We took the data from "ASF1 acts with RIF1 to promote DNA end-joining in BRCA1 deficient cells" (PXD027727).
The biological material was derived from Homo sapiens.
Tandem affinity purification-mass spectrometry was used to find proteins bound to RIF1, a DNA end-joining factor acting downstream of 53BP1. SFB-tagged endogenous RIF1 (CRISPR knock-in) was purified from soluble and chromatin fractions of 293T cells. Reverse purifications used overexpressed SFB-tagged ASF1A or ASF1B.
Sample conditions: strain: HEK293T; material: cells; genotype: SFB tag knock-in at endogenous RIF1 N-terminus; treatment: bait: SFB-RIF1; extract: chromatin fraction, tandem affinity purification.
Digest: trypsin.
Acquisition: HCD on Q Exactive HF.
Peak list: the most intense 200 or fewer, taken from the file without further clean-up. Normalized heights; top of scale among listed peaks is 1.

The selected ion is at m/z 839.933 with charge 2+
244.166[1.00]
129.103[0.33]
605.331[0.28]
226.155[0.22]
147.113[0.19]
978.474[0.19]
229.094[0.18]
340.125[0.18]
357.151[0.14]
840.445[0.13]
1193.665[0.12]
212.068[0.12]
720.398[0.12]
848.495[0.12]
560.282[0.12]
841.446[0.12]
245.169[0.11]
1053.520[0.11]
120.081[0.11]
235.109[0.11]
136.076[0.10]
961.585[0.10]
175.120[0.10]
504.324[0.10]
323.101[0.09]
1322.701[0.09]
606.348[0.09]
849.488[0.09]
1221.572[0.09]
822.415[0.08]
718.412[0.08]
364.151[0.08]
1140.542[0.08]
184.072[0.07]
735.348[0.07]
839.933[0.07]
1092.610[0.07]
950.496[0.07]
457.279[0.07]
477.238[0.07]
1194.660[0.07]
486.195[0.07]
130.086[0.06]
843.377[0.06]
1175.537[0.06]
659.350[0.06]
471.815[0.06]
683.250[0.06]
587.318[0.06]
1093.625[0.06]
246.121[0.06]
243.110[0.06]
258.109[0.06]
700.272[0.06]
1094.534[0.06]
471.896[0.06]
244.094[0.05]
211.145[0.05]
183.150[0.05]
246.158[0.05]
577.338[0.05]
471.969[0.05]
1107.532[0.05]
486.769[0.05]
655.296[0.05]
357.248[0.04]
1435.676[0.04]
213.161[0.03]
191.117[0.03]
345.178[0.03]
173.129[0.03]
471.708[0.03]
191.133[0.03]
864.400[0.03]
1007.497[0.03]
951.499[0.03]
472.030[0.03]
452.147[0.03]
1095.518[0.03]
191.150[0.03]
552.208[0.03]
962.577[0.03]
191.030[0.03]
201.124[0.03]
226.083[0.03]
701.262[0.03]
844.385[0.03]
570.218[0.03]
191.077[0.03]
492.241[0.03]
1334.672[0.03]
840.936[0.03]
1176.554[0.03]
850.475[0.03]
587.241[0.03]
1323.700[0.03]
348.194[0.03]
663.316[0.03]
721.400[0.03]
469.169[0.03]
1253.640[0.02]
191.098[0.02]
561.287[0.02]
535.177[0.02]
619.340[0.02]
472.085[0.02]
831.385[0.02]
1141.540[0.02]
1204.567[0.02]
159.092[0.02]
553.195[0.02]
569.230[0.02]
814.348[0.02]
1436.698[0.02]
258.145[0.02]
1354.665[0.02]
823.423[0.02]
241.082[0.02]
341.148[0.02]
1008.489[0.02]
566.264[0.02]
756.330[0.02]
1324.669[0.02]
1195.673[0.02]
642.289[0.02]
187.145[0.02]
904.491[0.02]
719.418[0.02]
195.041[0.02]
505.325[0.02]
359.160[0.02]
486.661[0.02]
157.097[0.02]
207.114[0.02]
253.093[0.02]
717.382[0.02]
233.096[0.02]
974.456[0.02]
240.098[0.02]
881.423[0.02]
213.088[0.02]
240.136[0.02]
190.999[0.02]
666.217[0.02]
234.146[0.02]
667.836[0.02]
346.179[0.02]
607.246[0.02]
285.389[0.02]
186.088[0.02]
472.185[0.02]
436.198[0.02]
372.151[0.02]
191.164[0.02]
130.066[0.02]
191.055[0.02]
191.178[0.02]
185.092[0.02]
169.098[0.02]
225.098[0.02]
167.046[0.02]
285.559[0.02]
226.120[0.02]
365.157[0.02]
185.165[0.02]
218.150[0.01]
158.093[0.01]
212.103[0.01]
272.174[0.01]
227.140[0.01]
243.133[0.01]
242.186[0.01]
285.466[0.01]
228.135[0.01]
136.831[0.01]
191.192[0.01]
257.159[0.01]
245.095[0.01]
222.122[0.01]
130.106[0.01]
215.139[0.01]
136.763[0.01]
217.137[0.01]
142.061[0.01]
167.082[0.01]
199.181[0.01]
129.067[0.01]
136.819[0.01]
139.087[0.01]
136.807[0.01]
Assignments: 147.113 -> y1, 244.166 -> y2, 357.248 -> y3, 504.324 -> y4, 619.340 -> y5, 720.398 -> y6, 848.495 -> y7, 961.585 -> y8, 1092.610 -> y9, 1193.665 -> y10, 1322.701 -> y11, 229.094 -> b2, 357.151 -> b3, 486.195 -> b4, 587.241 -> b5, 1175.537 -> b10, 1435.676 -> b12, 129.103 -> y1-H2O, 130.086 -> y1-NH3, 226.155 -> y2-H2O, 227.140 -> y2-NH3, 717.382 -> y12-NH3++, 212.068 -> b2-NH3, 340.125 -> b3-NH3, 469.169 -> b4-NH3, 569.230 -> b5-H2O, 570.218 -> b5-NH3, 700.272 -> b6-H2O, 701.262 -> b6-NH3, 814.348 -> b7-NH3, 839.933 -> p++, 183.150 -> int. LP-CO, 211.145 -> int. LP, 233.096 -> int. TM, 240.098 -> int. QE-H2O, 242.186 -> int. IK, 243.110 -> int. NQ, 258.109 -> int. QE, 341.148 -> int. QET-H2O, 345.178 -> int. KTD, 346.179 -> int. TMI, 359.160 -> int. QET, 364.151 -> int. TDF, 372.151 -> int. NQE, 477.238 -> int. TDFL, 120.081 -> Imm-F, 130.106 -> y1-H2O iso1, 245.169 -> y2 iso1, 365.157 -> int. TDF iso1, 505.325 -> y4 iso1, 721.400 -> y6 iso1, 1194.660 -> y10 iso1, 1195.673 -> y10 iso2, 1323.700 -> y11 iso1
Peptide call: NNQETMIKTDFLPK
Chance of being right: 0.99
PTMs: none | Chemical formula: C73H119N19O24S | Monoisotopic mass: 1677.8396 Da | Matched intensity: 48% | Bond coverage: 12 of 13 | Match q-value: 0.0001 | Protein match: Telomere-associated protein RIF1 (RIF1, Q5UIP0) | Neutral mass: 1677.851 Da | Stretches of unproven order: none